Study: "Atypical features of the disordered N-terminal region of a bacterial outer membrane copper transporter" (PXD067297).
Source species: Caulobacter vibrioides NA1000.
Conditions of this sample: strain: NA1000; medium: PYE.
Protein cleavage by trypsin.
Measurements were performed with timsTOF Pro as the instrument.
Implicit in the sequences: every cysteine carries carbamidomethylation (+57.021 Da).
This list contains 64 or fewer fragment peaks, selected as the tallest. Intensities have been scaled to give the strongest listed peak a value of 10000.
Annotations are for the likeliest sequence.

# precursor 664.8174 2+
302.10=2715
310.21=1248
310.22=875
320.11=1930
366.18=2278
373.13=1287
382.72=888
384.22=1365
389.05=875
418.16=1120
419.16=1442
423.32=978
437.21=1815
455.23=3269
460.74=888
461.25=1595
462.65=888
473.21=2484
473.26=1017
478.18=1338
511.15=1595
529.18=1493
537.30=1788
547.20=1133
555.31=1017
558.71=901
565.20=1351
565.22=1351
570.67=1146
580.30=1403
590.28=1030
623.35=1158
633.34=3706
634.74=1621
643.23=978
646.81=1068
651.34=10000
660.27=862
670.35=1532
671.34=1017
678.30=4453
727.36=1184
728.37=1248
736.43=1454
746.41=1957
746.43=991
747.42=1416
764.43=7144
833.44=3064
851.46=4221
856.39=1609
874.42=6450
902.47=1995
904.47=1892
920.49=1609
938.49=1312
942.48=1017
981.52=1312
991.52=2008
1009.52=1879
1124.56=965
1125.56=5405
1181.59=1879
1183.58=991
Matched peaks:
- 651.34: b7
- 764.43: b8
- 874.42: y9
- 678.30: y7
- 851.46: b9
- 633.34: b7-H2O
- 455.23: b5
- 833.44: b9-H2O
- 302.10: y3-H2O
- 991.52: b11-H2O
- 746.41: b8-H2O
- 320.11: y3
- 1009.52: b11
- 1181.59: b13
- 437.21: b5-H2O
- 856.39: y9-H2O
- 920.49: b10-H2O
- 736.43: a8
- 478.18: y5
- 938.49: b10
- 373.13: y4-H2O
- 623.35: a7
- 547.20: y6-H2O
- 555.31: internal PVLSSA
- 1124.56: b12
Sequence: APQGTPVLSSADGE (confidence 99%)
Mods: none | Calculated monoisotopic mass: 1327.6256 Da | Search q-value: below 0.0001 | Taxon: Caulobacter vibrioides | Precursor neutral mass: 1327.620 Da | Specificity: one end was not made by the enzyme